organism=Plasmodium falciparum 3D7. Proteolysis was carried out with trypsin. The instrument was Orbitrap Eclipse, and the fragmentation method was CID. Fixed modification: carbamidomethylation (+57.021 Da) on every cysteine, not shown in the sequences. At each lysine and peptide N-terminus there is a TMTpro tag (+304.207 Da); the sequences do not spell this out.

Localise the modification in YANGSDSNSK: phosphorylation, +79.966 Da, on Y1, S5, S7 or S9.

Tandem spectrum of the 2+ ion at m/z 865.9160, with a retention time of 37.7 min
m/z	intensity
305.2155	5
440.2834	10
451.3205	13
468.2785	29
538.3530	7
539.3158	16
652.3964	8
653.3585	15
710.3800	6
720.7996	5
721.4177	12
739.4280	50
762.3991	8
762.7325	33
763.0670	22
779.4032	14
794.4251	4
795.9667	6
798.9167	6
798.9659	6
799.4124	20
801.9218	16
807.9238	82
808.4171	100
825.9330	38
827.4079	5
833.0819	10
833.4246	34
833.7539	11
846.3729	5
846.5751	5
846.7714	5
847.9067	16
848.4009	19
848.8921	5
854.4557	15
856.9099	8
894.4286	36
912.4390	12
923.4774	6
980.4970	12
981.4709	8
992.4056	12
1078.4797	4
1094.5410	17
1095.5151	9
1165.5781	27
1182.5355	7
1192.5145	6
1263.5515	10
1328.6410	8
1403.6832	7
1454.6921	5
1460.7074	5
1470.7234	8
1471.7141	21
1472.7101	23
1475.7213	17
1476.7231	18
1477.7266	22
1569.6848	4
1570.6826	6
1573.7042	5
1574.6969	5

The modification sits at S5, so the peptide is YANGS(ph)DSNSK. Putting the modification on S5 matches y4 at 739.4280, y5 at 854.4557 and b6 at 992.4056; putting it on S7 does not. Putting the modification on S5 matches b1 at 468.2785, b2 at 539.3158 and b3 at 653.3585; putting it on Y1 does not. What is seen for y4 at 739.4280, y5 at 854.4557 and b6 at 992.4056 fits S5 and does not fit S9.

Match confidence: 99%
Fragment annotation: 305.22: tag ion, 440.28: a1, 451.32: y1, 468.28: b1, 538.35: y2, 539.32: b2, 652.40: y3, 653.36: b3, 710.38: b4, 721.42: y4-H2O, 739.43: y4, 779.40: b5-H3PO4, 854.46: y5, 856.91: precursor-H2O^2, 894.43: b6-H3PO4, 923.48: y6-H3PO4, 980.50: y7-H3PO4, 992.41: b6, 1078.48: y7, 1094.54: y8-H3PO4, 1165.58: y9-H3PO4, 1182.54: b9-H3PO4, 1192.51: y8, 1263.55: y9